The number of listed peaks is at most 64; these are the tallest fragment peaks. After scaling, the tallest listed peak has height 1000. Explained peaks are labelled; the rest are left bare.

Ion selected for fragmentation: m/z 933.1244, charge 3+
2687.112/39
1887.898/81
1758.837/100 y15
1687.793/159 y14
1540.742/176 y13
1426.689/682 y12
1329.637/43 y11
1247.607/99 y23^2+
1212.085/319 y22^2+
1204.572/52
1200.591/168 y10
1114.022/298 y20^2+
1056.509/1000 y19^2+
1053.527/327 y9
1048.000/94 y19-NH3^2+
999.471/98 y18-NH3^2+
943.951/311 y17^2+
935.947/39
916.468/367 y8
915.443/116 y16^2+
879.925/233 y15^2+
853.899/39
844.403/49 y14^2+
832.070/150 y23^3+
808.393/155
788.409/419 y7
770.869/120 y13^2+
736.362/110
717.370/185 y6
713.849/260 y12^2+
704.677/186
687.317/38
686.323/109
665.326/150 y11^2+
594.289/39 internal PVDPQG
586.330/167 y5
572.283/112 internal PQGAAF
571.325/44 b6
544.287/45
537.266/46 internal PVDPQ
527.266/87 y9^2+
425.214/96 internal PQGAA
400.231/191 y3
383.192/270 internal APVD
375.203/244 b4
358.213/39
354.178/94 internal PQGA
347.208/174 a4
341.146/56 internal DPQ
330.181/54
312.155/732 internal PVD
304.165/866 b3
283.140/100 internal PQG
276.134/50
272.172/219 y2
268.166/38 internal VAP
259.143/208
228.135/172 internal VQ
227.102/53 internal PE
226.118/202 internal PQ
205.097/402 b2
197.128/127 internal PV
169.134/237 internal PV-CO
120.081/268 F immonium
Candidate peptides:
#1 FGVAPVDPQGAAFNPEFHQAMSVQPR [0.99]
Elemental formula: C126H185N35O36S; Monoisotopic mass: 2796.3442 Da; Precursor mass error: +2.6 ppm; Explained intensity: 90%; Bonds covered: 20 of 25; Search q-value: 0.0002; Source protein: Protein GrpE (grpE, A0A2K8UH96); Taxon: Candidatus Thiodictyon

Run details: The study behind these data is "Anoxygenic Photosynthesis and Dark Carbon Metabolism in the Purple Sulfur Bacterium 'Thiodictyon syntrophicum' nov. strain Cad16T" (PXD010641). Material from Candidatus Thiodictyon syntrophicum str. Cad16 was analysed. Conditions of this sample: strain: Cad16T; genome: GCA_002813775.1; material: cells from in situ dialysis bag culture; medium: autotrophic Pfennig's medium II; setting: Lake Cadagno chemocline, in situ. Enzymatic digestion was performed using trypsin. Spectra were acquired by HCD fragmentation; the instrument was Q Exactive.